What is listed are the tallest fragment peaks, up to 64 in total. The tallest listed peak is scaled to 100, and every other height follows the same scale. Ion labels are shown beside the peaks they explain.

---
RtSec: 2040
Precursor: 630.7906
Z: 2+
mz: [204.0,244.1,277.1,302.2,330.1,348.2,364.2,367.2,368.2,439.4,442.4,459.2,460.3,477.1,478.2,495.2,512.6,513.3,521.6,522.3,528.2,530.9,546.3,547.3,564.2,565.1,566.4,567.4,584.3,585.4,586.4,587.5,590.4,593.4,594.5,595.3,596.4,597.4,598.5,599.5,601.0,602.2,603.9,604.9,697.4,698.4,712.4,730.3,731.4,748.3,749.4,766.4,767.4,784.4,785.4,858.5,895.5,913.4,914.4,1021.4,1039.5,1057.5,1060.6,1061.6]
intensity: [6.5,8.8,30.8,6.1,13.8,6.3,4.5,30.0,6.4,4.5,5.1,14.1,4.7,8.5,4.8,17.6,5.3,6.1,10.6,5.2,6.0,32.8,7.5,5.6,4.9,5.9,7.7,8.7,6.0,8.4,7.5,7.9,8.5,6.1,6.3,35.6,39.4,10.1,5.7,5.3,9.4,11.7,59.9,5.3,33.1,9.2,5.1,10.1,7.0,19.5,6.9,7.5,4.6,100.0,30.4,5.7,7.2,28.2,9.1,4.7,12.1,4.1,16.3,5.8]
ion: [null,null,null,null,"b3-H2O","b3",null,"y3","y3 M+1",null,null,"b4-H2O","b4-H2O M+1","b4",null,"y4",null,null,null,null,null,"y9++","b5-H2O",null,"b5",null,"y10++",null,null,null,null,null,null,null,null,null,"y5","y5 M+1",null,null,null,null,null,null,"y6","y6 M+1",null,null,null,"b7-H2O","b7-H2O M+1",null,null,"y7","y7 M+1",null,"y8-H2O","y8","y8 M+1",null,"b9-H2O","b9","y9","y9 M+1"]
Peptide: EAFESTTQYGK (confidence 99%)
PTMs: none
Share of listed intensity explained: 58%
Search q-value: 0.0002
From protein: 3-hydroxy-3-methylglutaryl coenzyme A reductase (TCDM_02105, V5B780)
Protein's organism: Trypanosoma cruzi
Measured neutral mass: 1259.567 Da

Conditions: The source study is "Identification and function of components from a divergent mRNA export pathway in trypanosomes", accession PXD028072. The sample is from Trypanosoma cruzi Dm28c. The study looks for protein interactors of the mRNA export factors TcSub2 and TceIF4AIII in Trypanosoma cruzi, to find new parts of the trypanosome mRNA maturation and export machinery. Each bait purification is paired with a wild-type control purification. Affinity-purified proteins were run into 4–12% NuPAGE gel, silver-stained, excised and digested in-gel with trypsin; peptides were analysed by nano LC-MS/MS on C18 with an Orbitrap (data-dependent CID). Conditions of this sample: strain: Dm28c; genotype: wild type. The proteins were cleaved with trypsin. MS used: LTQ Orbitrap XL ETD. The fragment scans are low resolution (about ±0.5 m/z).